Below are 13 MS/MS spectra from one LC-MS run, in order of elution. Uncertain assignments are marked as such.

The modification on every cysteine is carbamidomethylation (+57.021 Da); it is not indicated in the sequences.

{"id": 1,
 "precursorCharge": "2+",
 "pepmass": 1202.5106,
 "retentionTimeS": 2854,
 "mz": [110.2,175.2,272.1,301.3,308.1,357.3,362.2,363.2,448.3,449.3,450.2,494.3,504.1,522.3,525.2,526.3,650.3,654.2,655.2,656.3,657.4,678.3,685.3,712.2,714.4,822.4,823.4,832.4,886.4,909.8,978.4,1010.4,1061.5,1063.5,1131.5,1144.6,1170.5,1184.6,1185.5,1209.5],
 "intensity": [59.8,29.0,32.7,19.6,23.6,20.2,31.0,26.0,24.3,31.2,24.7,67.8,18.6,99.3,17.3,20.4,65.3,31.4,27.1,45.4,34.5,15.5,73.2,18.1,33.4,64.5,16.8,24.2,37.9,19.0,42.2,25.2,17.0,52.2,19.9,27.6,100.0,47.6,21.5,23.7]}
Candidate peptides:
1) VDGLHYFSD(-18.01)DKGSDGDQTYM(+15.99)R [0.30]
2) VDGLHYFSDD(-18.01)KGSDGDQTYM(+15.99)R [0.30]
3) VDGLHYFS(-18.01)DDKGSDGDQTYM(+15.99)R [0.20]
Too few site-determining ions to place the modification firmly.
Peak annotations (first sequence): 110.2 [immonium H]; 175.2 [y1]; 272.1 [b3]; 357.3 [a4]; 494.3 [a5]; 504.1 [b5-H2O]; 522.3 [b5]; 685.3 [b6]; 714.4 [y5]; 832.4 [b7]; 886.4 [y7]; 909.8 [b17^2+]; 1010.4 [y17^2+]; 1131.5 [b10]

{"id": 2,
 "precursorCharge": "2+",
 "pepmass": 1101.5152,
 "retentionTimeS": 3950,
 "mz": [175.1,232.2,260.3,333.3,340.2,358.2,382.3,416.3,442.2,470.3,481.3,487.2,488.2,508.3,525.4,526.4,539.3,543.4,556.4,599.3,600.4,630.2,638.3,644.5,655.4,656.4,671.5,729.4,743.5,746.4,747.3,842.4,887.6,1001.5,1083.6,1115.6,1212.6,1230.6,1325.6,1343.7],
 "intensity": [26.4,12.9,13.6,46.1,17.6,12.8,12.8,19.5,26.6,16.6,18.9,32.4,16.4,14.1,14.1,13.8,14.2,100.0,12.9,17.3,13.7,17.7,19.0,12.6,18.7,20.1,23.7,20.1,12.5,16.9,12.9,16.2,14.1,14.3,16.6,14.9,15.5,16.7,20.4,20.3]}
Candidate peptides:
1) FDGNACVLLN(-17.03)NNSEQPIGTR [0.15]
2) FDGN(-17.03)ACVLLNNNSEQPIGTR [0.10]
3) FDGN(-17.03)ACVILNNNSEQPIGTR [0.10]
Peak annotations (first sequence): 175.1 [y1]; 333.3 [y3]; 416.3 [b4-H2O]; 487.2 [b5-H2O]; 525.4 [y5-H2O]; 543.4 [y5]; 671.5 [y6]; 746.4 [b7-H2O]; 887.6 [y8]; 1001.5 [y9]; 1115.6 [y10]; 1212.6 [y11]; 1325.6 [y12]

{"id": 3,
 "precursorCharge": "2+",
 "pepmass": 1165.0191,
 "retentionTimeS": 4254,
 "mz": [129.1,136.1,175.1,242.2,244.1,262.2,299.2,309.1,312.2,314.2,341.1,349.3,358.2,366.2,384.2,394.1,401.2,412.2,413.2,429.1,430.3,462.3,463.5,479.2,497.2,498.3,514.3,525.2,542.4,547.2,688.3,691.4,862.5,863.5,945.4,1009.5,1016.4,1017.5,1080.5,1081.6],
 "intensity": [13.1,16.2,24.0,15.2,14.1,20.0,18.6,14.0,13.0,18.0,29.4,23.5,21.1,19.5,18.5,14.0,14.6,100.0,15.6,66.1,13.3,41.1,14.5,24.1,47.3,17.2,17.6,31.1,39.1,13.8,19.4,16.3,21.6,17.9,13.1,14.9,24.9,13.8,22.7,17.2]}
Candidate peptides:
1) N(+0.98)GANAIYSGASEIAM(+15.99)GNNDLSSR [0.85]
Theoretical neutral mass: 2328.0288 Da; Share of listed intensity explained: 66%
Peak annotations: 136.1 [immonium Y]; 175.1 [y1]; 244.1 [b3]; 262.2 [y2]; 341.1 [b4-NH3]; 349.3 [y3]; 358.2 [b4]; 401.2 [a5]; 412.2 [b5-NH3]; 413.2 [b5-NH3 isotope]; 429.1 [b5]; 430.3 [b5 isotope]; 462.3 [y4]; 463.5 [y4 isotope]; 514.3 [a6]; 525.2 [b6-NH3]; 542.4 [b6]; 688.3 [b7-NH3]; 691.4 [y6]; 862.5 [y8]; 1009.5 [y9]; 1080.5 [y10]; 1081.6 [y10 isotope]

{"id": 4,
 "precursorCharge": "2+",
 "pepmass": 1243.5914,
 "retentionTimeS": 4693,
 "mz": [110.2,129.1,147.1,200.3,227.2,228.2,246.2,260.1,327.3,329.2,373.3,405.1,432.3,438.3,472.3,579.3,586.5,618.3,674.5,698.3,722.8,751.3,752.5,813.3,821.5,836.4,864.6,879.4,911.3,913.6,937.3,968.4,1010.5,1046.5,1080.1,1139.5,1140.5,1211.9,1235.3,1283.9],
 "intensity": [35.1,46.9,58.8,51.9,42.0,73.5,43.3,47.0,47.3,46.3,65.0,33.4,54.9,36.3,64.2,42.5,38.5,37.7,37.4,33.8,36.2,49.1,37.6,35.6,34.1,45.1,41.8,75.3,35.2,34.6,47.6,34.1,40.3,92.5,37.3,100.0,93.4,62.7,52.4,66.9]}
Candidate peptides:
1) NIVDGN(+0.98)HQMEPGM(+15.99)PESFNVLLK [0.90]
2) NIVDGNHQ(+0.98)MEPGM(+15.99)PESFNVLLK [0.05]
Too few site-determining ions to place the modification firmly.
Theoretical neutral mass: 2485.1617 Da; Share of listed intensity explained: 46%
Peak annotations (first sequence): 110.2 [immonium H]; 129.1 [y1-H2O]; 147.1 [y1]; 200.3 [a2]; 228.2 [b2]; 260.1 [y2]; 327.3 [b3]; 373.3 [y3]; 472.3 [y4]; 586.5 [y5]; 674.5 [y12^2+]; 751.3 [b7]; 879.4 [b8]; 1010.5 [b9]; 1046.5 [y9]; 1139.5 [b10]

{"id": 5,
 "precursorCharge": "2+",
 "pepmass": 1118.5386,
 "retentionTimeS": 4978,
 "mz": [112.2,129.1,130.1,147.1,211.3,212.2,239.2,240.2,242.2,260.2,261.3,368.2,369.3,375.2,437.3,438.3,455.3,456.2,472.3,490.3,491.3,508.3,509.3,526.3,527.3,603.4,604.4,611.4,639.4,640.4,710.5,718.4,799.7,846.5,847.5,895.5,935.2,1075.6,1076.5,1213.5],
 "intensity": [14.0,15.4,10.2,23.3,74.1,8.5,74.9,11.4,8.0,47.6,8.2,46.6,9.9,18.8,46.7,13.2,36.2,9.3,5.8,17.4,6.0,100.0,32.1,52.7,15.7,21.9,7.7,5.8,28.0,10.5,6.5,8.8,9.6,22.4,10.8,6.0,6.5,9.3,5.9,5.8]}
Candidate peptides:
1) (+26.02)-VLESAIANAEHNDGADIDDLK [0.90]
Theoretical neutral mass: 2235.0655 Da; Share of listed intensity explained: 93%
Peak annotations: 129.1 [y1-H2O]; 147.1 [y1]; 211.3 [a2]; 239.2 [b2]; 242.2 [y2-H2O]; 260.2 [y2]; 368.2 [b3]; 369.3 [b3 isotope]; 375.2 [y3]; 437.3 [b4-H2O]; 438.3 [b4-H2O isotope]; 455.3 [b4]; 456.2 [b4 isotope]; 472.3 [y4-H2O]; 490.3 [y4]; 491.3 [y4 isotope]; 508.3 [b5-H2O]; 509.3 [b5-H2O isotope]; 526.3 [b5]; 527.3 [b5 isotope]; 603.4 [y5]; 604.4 [y5 isotope]; 611.4 [a6]; 639.4 [b6]; 640.4 [b6 isotope]; 710.5 [b7]; 718.4 [y6]; 799.7 [y15^2+]; 846.5 [y8]; 847.5 [y8 isotope]; 895.5 [b9]; 935.2 [y18^2+]; 1075.6 [y10]; 1076.5 [y10 isotope]

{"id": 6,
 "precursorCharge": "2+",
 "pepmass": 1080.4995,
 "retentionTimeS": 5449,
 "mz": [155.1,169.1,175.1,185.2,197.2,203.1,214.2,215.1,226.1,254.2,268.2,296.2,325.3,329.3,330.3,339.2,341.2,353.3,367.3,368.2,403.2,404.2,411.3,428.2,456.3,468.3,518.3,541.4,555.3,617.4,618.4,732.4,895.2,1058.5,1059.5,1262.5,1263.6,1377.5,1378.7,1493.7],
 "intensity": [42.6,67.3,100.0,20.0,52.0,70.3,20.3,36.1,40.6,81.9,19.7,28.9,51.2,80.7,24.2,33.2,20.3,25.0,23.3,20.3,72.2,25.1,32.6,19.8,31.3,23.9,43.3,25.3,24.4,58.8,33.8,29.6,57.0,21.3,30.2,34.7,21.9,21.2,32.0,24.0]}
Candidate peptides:
1) MAIGPVVDN(+0.98)GFYYDVDLDR [0.40]
Peak annotations: 175.1 [y1 or a2]; 185.2 [b2-H2O]; 203.1 [b2]; 403.2 [y3]; 404.2 [y3 isotope]; 518.3 [y4]; 541.4 [a6]; 617.4 [y5]; 732.4 [y6]; 1058.5 [y8]; 1262.5 [y10]; 1263.6 [y10 isotope]; 1377.5 [y11]

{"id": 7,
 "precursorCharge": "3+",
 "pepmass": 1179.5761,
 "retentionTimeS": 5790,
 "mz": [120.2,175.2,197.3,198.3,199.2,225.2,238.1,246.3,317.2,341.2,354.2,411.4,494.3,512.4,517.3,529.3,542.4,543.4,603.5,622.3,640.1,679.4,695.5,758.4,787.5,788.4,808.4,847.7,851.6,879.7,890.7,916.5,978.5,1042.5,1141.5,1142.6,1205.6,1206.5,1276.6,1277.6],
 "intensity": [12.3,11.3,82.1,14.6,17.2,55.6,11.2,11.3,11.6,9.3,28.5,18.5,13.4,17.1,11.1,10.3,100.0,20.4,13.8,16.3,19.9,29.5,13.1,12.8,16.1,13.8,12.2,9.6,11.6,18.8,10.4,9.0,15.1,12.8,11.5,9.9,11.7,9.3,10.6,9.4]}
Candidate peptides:
1) (+26.02)-VVEGTQFECLKDTFVGPTLIAYSM(+15.99)EHPGAAAR [0.90]
Theoretical neutral mass: 3535.7116 Da; Share of listed intensity explained: 76%
Peak annotations: 120.2 [immonium F]; 175.2 [y1]; 197.3 [a2]; 225.2 [b2]; 246.3 [y2]; 317.2 [y3]; 354.2 [b3]; 411.4 [b4]; 494.3 [b5-H2O]; 512.4 [b5]; 542.4 [y6]; 543.4 [y6 isotope]; 603.5 [y11^2+]; 622.3 [b6-H2O]; 679.4 [y7]; 695.5 [y13^2+]; 787.5 [b7]; 808.4 [y8]; 879.7 [y17^2+]; 890.7 [b15^2+]; 916.5 [b8]; 1042.5 [y10]; 1205.6 [y11]; 1206.5 [y11 isotope]; 1276.6 [y12]; 1277.6 [y12 isotope]

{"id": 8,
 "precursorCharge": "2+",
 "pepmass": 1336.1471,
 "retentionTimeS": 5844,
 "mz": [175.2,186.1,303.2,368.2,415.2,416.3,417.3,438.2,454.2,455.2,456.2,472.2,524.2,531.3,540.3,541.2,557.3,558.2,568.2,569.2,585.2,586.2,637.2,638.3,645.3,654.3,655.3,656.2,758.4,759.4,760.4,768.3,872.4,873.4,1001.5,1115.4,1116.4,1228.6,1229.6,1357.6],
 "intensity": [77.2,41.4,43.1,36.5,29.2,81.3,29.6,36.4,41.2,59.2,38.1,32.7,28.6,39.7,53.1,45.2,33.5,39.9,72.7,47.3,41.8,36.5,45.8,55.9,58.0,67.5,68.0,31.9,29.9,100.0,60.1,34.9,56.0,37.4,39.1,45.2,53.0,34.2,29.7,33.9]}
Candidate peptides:
1) NANDGISIAQTTEGALNEINNN(+0.98)LQR [0.55]
2) NANDGISIAQTTEGALNEINNNLQ(+0.98)R [0.30]
3) NANDGISIAQTTEGALNEINN(+0.98)NLQR [0.05]
Too few site-determining ions to place the modification firmly.
Peak annotations (first sequence): 175.2 [y1]; 186.1 [b2]; 303.2 [y2]; 415.2 [b4]; 416.3 [y3]; 417.3 [y3 isotope]; 454.2 [b5-H2O]; 455.2 [b5-NH3]; 472.2 [b5]; 531.3 [y4]; 557.3 [a6]; 568.2 [b6-NH3]; 585.2 [b6]; 645.3 [y5]; 654.3 [b7-H2O]; 655.3 [b7-NH3]; 656.2 [b7-NH3 isotope]; 759.4 [y6]; 760.4 [y6 isotope]; 768.3 [b8-NH3]; 872.4 [y7]; 873.4 [y7 isotope]; 1001.5 [y8]; 1115.4 [y9]; 1228.6 [y10]; 1229.6 [y10 isotope]

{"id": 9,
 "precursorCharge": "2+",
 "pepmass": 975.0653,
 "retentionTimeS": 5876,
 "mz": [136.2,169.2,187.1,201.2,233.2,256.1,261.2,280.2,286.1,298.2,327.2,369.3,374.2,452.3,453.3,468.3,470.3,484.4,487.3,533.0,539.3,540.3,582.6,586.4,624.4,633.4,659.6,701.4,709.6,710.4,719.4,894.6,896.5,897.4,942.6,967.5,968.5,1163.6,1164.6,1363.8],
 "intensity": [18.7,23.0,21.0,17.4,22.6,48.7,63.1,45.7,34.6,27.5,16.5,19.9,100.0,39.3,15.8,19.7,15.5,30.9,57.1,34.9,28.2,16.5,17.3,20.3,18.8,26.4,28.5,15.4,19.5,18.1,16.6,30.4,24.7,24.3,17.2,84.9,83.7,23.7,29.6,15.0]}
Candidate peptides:
1) (+26.02)-YALLVDQLIGQHQVVVK [0.90]
Theoretical neutral mass: 1948.1146 Da; Share of listed intensity explained: 33%
Peak annotations: 136.2 [immonium Y]; 233.2 [a2]; 261.2 [b2]; 327.2 [y3-H2O]; 374.2 [b3]; 470.3 [b4-NH3]; 487.3 [b4]; 586.4 [b5]; 701.4 [b6]; 709.6 [y6]; 894.6 [y8]; 942.6 [b8]; 1363.8 [y12]

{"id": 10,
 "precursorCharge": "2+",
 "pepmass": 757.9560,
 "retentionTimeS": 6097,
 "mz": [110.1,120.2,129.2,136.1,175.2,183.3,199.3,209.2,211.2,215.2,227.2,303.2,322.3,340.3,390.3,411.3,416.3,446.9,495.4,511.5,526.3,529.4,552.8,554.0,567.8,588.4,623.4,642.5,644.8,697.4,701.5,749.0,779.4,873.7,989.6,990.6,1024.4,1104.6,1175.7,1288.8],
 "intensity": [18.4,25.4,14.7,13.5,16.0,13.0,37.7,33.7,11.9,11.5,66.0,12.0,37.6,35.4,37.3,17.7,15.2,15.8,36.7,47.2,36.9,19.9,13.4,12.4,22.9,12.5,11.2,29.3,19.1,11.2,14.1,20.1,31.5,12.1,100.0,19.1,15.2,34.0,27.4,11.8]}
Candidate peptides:
1) (+26.02)-ISLADPLHLILGAR [0.85]
Theoretical neutral mass: 1513.8980 Da; Share of listed intensity explained: 83%
Peak annotations: 110.1 [immonium H]; 175.2 [y1]; 199.3 [a2]; 209.2 [b2-H2O]; 227.2 [b2]; 303.2 [y3]; 322.3 [b3-H2O]; 340.3 [b3]; 390.3 [y7^2+]; 411.3 [b4]; 416.3 [y4]; 446.9 [y8^2+]; 495.4 [y9^2+]; 511.5 [y5-H2O]; 526.3 [b5]; 529.4 [y5]; 552.8 [y10^2+]; 588.4 [y11^2+]; 623.4 [b6]; 642.5 [y6]; 644.8 [y12^2+]; 749.0 [parent-H2O^2+]; 779.4 [y7]; 873.7 [b8]; 989.6 [y9]; 990.6 [y9 isotope]; 1104.6 [y10]; 1175.7 [y11]; 1288.8 [y12]

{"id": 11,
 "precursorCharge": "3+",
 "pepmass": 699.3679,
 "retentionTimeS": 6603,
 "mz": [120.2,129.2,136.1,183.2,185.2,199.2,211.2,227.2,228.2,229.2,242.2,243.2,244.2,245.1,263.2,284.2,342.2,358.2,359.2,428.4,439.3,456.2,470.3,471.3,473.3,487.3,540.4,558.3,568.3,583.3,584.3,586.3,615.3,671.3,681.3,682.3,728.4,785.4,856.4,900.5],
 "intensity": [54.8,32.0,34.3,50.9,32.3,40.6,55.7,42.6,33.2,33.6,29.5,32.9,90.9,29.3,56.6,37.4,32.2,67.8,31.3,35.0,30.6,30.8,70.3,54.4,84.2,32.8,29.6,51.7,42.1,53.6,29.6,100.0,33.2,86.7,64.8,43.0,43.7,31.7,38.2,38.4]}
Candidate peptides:
1) (+43.01)-IADQISDAVLDAILQQDPK [0.85]
Theoretical neutral mass: 2095.0797 Da; Share of listed intensity explained: 17%
Peak annotations: 129.2 [a1 or y1-H2O]; 244.2 [y2]; 487.3 [y4]; 615.3 [y5]; 671.3 [b6]; 728.4 [y6]

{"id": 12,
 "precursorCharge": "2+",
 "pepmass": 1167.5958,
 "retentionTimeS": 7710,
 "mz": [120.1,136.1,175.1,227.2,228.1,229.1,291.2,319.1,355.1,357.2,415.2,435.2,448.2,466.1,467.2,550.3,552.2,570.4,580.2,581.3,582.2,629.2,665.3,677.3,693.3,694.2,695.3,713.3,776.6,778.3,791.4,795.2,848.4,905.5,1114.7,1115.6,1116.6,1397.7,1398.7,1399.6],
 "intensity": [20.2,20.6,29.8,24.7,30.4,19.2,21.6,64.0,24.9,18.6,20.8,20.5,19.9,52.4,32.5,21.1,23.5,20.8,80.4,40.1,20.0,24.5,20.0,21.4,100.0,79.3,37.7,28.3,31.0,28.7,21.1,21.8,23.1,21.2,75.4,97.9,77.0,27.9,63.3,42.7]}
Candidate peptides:
1) (+43.01)-M(+15.99)FENITAAPADPILGLADLFR [0.85]
Theoretical neutral mass: 2333.1726 Da; Share of listed intensity explained: 21%
Peak annotations: 120.1 [immonium F]; 175.1 [y1]; 435.2 [y3]; 550.3 [y4]; 677.3 [b5-NH3]; 778.3 [b6-NH3]; 791.4 [y7]; 795.2 [b6]; 848.4 [b7-H2O]; 1114.7 [y10]; 1397.7 [y13]

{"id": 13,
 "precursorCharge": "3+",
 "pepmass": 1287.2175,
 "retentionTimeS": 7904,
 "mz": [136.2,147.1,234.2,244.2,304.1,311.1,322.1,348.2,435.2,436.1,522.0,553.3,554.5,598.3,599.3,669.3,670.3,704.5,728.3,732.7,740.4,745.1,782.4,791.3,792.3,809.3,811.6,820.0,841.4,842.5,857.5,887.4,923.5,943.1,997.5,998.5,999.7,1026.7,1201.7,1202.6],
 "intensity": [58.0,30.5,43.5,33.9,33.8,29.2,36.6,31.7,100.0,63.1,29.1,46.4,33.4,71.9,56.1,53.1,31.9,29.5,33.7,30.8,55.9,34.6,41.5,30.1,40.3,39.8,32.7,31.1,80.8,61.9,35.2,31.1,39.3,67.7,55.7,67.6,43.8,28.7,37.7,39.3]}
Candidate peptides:
1) NQDNHSINSQN(+0.98)GDGVGYTMAYEFDGFGVTAAYSNSK [0.70]
2) NQDNHSINSQ(+0.98)NGDGVGYTMAYEFDGFGVTAAYSNSK [0.05]
3) N(+0.98)QDNHSINSQNGDGVGYTMAYEFDGFGVTAAYSNSK [0.05]
Too few site-determining ions to place the modification firmly.
Peak annotations (first sequence): 136.2 [immonium Y]; 147.1 [y1]; 234.2 [y2]; 348.2 [y3]; 435.2 [y4]; 598.3 [y5]; 669.3 [y6]; 704.5 [b13-H2O^2+]; 740.4 [y7]; 791.3 [b15^2+ or b7-H2O]; 792.3 [b7-NH3]; 809.3 [b7]; 820.0 [b16^2+]; 841.4 [y8]; 923.5 [b8]; 997.5 [y10]; 1201.7 [y12]

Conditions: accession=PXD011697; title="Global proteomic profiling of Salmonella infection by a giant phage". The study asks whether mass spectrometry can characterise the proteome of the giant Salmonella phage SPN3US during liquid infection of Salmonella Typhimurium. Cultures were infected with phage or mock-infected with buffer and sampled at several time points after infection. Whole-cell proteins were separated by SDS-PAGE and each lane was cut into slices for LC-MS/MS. Experimental condition: organism: Salmonella enterica serovar Typhimurium; material: cells; medium: M9CA medium with glucose. Digestion: trypsin. The peptides were measured on Orbitrap Fusion Lumos. The fragment scans are low resolution (about ±0.5 m/z).